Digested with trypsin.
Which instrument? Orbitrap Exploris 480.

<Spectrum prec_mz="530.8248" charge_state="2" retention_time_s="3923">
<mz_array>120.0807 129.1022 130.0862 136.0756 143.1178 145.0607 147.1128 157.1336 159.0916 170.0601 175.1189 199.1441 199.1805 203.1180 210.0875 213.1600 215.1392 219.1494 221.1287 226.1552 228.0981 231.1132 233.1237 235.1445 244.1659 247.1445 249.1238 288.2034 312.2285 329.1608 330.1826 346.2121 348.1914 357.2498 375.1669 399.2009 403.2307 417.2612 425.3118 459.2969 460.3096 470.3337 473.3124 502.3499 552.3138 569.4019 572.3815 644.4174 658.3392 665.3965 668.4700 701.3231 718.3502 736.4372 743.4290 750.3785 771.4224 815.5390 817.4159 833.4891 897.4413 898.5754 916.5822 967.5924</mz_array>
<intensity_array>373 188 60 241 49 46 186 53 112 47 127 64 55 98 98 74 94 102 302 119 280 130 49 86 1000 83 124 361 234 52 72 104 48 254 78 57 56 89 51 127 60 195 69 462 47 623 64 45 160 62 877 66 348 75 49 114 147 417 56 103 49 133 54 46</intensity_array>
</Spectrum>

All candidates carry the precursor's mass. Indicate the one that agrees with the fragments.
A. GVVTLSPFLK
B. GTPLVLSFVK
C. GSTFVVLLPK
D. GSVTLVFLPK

C.

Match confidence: 0.99
Peak labels: y1 = 147.1128, y2 = 244.1659, y3 = 357.2498, y4 = 470.3337, y5 = 569.4019, y6 = 668.4700, y7 = 815.5390, y8 = 916.5822, b2 = 145.0607, y1-H2O = 129.1022, y1-NH3 = 130.0862, y2-H2O = 226.1552, y8-H2O = 898.5754, b3-H2O = 228.0981, b4-H2O = 375.1669, int(VV) = 199.1441, int(VL) = 213.1600, int(FV-CO) = 219.1494, int(TF-CO) = 221.1287, int(TF-H2O) = 231.1132, int(FV) = 247.1445, int(TF) = 249.1238, int(VVL) = 312.2285, int(TFV-H2O) = 330.1826, int(FVV) = 346.2121, int(TFV) = 348.1914, int(VVLL) = 425.3118, int(FVVL) = 459.2969, Imm-F = 120.0807